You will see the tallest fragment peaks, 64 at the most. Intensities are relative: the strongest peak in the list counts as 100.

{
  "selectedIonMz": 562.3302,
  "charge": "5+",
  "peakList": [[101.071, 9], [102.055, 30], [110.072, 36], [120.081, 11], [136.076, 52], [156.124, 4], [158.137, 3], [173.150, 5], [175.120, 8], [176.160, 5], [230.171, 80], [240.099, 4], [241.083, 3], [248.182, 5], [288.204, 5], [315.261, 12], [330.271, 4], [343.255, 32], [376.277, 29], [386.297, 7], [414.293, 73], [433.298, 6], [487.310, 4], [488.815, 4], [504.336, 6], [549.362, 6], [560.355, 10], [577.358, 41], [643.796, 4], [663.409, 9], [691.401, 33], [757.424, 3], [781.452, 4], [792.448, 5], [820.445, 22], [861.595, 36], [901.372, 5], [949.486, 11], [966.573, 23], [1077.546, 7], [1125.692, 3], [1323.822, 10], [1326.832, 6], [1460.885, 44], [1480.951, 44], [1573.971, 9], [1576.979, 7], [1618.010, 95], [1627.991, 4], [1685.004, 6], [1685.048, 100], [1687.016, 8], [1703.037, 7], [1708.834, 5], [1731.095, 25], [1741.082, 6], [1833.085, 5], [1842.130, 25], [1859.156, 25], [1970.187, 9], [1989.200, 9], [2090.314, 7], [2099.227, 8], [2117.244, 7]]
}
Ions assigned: 101.071 (immonium Q), 102.055 (immonium E), 110.072 (immonium H), 120.081 (immonium F), 136.076 (immonium Y), 230.171 (tag ion), 315.261 (a1), 343.255 (b1), 376.277 (y1), 386.297 (a2), 414.293 (b2), 487.310 (y2-NH3), 488.815 (y4²⁺), 504.336 (y2), 549.362 (a3), 577.358 (b3), 663.409 (y10³⁺), 691.401 (b4), 757.424 (HK[TMT6plex]FD internal), 792.448 (a5), 820.445 (b5), 861.595 (y3), 949.486 (b6), 1077.546 (b7), 1480.951 (y6), 1618.010 (y7), 1731.095 (y8), 1842.130 (y9-NH3), 1859.156 (y9), 1970.187 (y10-H2O), 2099.227 (y11-H2O), 2117.244 (y11)
Assignment: [TMT6plex]-LAYNEEQIHK[TMT6plex]FDK[TMT6plex]QK[TMT6plex]
Confidence in the match: confident, 99%
Modifications: a TMT 6/10/11-plex tag on the N-terminus, a TMT 6/10/11-plex tag on K10, a TMT 6/10/11-plex tag on K13 and a TMT 6/10/11-plex tag on K15
Matched intensity: 71%
Cleavages seen: 13 of 14
From protein: Serine/threonine-protein kinase TBK1 (TBK1, Q9UHD2)
Organism: Homo sapiens
Measured neutral mass: 2806.615 Da
Stretches of unproven order: K10-F11

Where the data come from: Species of origin: Homo sapiens. The sample: strain: iPSC line with NKX2-1 GFP and SFTPC tdTomato reporters; material: iPSC-derived alveolar epithelial type 2 cells; genotype: doxycycline-inducible KRAS G12D in AAVS1; extract: whole proteome; tmt mix: doxycycline vs vehicle. Cleaved with trypsin. The instrument in this experiment was Q Exactive HF-X. The peak lists were processed by MaxQuant, which moves fragments of known charge to their 1+ m/z.